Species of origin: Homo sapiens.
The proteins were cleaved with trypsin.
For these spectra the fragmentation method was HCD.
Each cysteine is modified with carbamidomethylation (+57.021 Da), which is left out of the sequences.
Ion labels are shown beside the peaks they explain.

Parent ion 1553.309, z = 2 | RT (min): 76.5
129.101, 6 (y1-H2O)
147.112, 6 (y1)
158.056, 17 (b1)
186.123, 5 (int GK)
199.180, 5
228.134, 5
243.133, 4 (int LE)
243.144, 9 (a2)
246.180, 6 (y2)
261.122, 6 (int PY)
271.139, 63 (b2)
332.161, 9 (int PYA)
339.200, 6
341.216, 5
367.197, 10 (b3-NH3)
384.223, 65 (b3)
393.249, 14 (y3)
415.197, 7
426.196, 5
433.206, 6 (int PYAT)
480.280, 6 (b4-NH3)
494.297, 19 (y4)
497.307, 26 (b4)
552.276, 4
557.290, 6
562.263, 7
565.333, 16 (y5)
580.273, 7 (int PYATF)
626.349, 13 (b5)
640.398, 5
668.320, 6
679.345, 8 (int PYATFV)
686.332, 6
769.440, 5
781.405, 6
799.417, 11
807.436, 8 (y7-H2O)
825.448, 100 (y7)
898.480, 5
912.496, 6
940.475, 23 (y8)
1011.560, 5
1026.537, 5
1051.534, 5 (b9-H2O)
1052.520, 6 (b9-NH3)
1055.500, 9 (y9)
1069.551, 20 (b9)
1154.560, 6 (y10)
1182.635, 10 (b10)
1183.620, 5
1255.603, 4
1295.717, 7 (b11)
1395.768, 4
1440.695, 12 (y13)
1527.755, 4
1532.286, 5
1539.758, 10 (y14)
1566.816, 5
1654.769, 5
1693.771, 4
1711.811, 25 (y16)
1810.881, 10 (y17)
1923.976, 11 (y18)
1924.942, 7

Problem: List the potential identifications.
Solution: [Carbamyl]-NIILEEGKEILVGDVGQTVDDPYATFVK, 0.99

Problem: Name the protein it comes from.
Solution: Cofilin-1 (CFL1, P23528), residues 46 to 73.